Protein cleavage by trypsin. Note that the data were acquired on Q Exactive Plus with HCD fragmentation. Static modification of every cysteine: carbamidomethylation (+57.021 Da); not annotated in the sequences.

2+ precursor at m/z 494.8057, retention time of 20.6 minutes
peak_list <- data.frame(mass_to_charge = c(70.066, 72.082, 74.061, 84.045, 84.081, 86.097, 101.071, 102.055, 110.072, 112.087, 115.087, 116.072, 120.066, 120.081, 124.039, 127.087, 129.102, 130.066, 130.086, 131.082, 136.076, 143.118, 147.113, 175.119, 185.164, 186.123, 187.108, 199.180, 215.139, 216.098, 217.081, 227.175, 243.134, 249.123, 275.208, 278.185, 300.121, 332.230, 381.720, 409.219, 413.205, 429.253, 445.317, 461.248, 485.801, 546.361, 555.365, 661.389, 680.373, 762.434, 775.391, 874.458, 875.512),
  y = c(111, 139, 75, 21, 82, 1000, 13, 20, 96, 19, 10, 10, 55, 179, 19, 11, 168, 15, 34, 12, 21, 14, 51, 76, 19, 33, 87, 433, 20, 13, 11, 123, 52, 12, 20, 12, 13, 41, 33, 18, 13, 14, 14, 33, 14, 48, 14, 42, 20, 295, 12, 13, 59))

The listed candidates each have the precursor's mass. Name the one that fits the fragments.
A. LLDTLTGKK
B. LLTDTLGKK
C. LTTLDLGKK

B - LLTDTLGKK.

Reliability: 99%
Fragment ions: 147.113 [y1]; 275.208 [y2]; 332.230 [y3]; 445.317 [y4]; 546.361 [y5]; 661.389 [y6]; 762.434 [y7]; 381.720 [y7²⁺]; 875.512 [y8]; 227.175 [b2]; 129.102 [y1-H2O]; 130.086 [y1-NH3]; 429.253 [y8-H2O²⁺]; 199.180 [a2]; 485.801 [parent-H2O²⁺]; 186.123 [internal GK]; 215.139 [internal LT]; 217.081 [internal TD]; 74.061 [imm(T)]; 84.081 [imm(K-NH3)]; 86.097 [imm(L/I)]